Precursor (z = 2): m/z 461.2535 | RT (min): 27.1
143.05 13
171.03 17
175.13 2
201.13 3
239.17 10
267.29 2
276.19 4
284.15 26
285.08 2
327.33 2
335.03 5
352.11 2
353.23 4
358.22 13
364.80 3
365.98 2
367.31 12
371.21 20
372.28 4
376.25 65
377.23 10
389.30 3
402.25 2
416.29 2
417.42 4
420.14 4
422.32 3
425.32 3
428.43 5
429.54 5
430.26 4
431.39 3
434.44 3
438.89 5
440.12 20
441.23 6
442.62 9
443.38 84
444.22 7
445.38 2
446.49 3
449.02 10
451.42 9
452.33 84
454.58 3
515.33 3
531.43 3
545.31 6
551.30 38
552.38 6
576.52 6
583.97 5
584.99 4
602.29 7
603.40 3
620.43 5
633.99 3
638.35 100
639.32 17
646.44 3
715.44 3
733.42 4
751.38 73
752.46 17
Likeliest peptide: GILSSSTTR
Probability: 50%
Also possible: GLLSSSTTR (confidence 50%)
What each peak is (best match): a2 at 143.05 | b2 at 171.03 | y1 at 175.13 | y2 at 276.19 | b3 at 284.15 | b4-H2O at 353.23 | y7-H2O^2+ at 367.31 | b4 at 371.21 | b4 13C at 372.28 | y7^2+ at 376.25 | y3 at 377.23 | a5 at 430.26 | prec-H2O^2+ at 452.33 | b6 at 545.31 | y5 at 551.30 | y5 13C at 552.38 | y6 at 638.35 | y6 13C at 639.32 | b7 at 646.44 | y7-H2O at 733.42 | y7 at 751.38 | y7 13C at 752.46

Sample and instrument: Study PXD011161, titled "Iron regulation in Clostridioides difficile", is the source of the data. The sample comes from Clostridioides difficile 050-P50-2011. Recorded for this sample: material: cells (cytoplasmic proteome); genotype: wild type; treatment: high iron; dose: 15 µM iron; time: exponential growth phase; medium: Clostridium difficile minimal medium (CDMM). Digested with trypsin. Note that the data were acquired on LTQ Orbitrap Elite with CID fragmentation. Fragments were measured at unit resolution, so match them within 0.5 m/z.